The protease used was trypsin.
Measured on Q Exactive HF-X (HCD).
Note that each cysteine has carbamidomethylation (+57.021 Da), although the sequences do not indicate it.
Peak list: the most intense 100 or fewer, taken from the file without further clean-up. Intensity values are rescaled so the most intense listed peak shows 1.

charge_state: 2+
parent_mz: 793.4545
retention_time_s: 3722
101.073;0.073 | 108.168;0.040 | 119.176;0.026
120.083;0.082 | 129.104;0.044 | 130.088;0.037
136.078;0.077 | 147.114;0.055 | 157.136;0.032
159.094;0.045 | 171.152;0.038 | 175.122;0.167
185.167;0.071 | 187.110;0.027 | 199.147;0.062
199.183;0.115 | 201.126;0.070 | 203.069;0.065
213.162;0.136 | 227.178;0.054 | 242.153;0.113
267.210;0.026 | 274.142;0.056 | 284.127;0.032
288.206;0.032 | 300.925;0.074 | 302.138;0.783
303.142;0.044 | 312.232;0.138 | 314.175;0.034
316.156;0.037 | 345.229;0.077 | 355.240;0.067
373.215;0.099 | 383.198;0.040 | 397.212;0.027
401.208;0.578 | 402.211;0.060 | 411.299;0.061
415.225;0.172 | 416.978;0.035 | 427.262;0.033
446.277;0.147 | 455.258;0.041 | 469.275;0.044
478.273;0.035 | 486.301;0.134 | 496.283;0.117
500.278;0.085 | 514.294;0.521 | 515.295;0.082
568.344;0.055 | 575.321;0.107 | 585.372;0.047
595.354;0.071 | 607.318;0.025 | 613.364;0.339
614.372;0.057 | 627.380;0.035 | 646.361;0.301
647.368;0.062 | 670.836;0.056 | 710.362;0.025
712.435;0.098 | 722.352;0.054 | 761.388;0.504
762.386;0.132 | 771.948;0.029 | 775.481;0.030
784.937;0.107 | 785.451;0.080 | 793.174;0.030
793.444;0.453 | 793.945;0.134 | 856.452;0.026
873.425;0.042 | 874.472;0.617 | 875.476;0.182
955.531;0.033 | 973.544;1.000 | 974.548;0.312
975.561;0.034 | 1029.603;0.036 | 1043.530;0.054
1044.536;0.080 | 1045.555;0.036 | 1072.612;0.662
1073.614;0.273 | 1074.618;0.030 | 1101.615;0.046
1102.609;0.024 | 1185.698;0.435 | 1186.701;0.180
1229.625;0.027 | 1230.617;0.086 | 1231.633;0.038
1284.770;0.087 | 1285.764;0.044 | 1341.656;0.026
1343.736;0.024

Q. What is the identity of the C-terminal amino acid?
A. R (arginine).

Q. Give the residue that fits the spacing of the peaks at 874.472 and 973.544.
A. With a residue mass of 99.068, valine (V) matches the gap of 99.072.

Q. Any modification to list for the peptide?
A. No, nothing to report.

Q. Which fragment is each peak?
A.
m/z 175.122: y(1)+ +R
m/z 288.206: y(2)+ +I
m/z 345.229: y(3)+ +G
m/z 446.277: y(4)+ +T
m/z 575.321: y(5)+ +E
m/z 646.361: y(6)+ +A
m/z 761.388: y(7)+ +D
m/z 874.472: y(8)+ +L
m/z 973.544: y(9)+ +V
m/z 1072.612: y(10)+ +V
m/z 1185.698: y(11)+ +L
m/z 1284.770: y(12)+ +V
m/z 203.069: b(2)+ +SD
m/z 302.138: b(3)+ +V
m/z 401.208: b(4)+ +V
m/z 514.294: b(5)+ +L
m/z 613.364: b(6)+ +V
m/z 712.435: b(7)+ +V
m/z 955.531: y(9)-H2O+
m/z 478.273: y(9)-H2O++
m/z 284.127: b(3)-H2O+
m/z 383.198: b(4)-H2O+
m/z 496.283: b(5)-H2O+
m/z 595.354: b(6)-H2O+
m/z 274.142: a(3)+
m/z 373.215: a(4)+
m/z 486.301: a(5)+
m/z 585.372: a(6)+
m/z 784.937: p-NH3++
m/z 171.152: internal VV-CO
m/z 185.167: internal VL-CO
m/z 199.147: internal VV
m/z 213.162: internal VL
m/z 312.232: internal VVL
m/z 314.175: internal DVV
m/z 411.299: internal VVLV
m/z 427.262: internal DVVL
m/z 303.142: b(3)+ isotope
m/z 402.211: b(4)+ isotope
m/z 515.295: b(5)+ isotope
m/z 614.372: b(6)+ isotope
m/z 647.368: y(6)+ isotope
m/z 762.386: y(7)+ isotope
m/z 875.476: y(8)+ isotope
m/z 974.548: y(9)+ isotope
m/z 1073.614: y(10)+ isotope
m/z 1074.618: y(10)+ 2nd isotope
m/z 1186.701: y(11)+ isotope
m/z 1285.764: y(12)+ isotope

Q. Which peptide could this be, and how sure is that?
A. SDVVLVVLDAETGIR
Confidence: 99%
Not ruled out: none